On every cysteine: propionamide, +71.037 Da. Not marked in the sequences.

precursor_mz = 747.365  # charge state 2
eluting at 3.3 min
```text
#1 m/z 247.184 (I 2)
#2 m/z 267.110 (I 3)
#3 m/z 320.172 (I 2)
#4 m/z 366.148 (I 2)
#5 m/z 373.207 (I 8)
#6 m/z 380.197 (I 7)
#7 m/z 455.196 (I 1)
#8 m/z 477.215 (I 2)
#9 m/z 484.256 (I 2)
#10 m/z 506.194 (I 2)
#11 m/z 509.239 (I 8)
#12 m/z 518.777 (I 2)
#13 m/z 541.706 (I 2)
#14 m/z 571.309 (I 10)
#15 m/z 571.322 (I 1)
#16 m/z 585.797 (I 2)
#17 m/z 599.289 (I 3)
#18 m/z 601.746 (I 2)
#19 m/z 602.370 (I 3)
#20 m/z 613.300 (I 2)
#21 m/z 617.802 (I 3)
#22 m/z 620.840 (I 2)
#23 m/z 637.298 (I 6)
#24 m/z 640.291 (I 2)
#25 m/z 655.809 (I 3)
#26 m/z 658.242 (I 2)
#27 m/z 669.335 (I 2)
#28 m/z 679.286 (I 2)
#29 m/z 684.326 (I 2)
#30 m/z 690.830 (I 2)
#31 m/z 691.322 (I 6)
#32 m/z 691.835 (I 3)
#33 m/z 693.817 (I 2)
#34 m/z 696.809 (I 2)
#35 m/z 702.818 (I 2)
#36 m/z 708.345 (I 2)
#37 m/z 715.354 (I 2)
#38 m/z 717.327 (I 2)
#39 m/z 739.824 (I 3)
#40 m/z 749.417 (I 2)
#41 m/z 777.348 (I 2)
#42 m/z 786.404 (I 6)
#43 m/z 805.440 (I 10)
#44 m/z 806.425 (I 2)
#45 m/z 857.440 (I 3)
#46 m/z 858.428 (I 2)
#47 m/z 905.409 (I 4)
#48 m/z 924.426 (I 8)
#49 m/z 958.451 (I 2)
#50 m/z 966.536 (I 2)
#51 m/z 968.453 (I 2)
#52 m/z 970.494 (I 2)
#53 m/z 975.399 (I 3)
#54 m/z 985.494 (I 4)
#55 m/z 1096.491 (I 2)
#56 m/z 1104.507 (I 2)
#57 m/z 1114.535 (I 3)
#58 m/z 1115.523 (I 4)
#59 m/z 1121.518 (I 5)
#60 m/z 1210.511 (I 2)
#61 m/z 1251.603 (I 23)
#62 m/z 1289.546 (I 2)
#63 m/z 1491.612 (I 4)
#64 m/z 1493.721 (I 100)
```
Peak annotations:
  373.207 y(3)
  380.197 b(3)
  509.239 b(4)
  571.309 y(5)
  637.298 b(5)
  690.830 y(12)^2
  777.348 b(7)-H2O
  786.404 y(7)
  857.440 y(8)
  905.409 b(8)-H2O
  968.453 y(9)-NH3
  985.494 y(9)
  1104.507 b(10)-NH3
  1114.535 y(10)
  1121.518 b(10)
  1251.603 y(11)
  1493.721 prec
Possible sequences:
  LEHEQASQPTPEK, probability 99%
Modified residues: none
Formula: C63H100N18O24
Monoisotopic mass: 1492.7158 Da
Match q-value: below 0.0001
Stretches of unproven order: S7-Q8, P9-T10, P11-K13

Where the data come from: The specimen is from Homo sapiens. The sample: material: cerebral cortex; clinical group: chronic traumatic encephalopathy; extract: sarkosyl-insoluble fraction. The proteins were cleaved with trypsin. Mass spectrometer used: timsTOF Pro.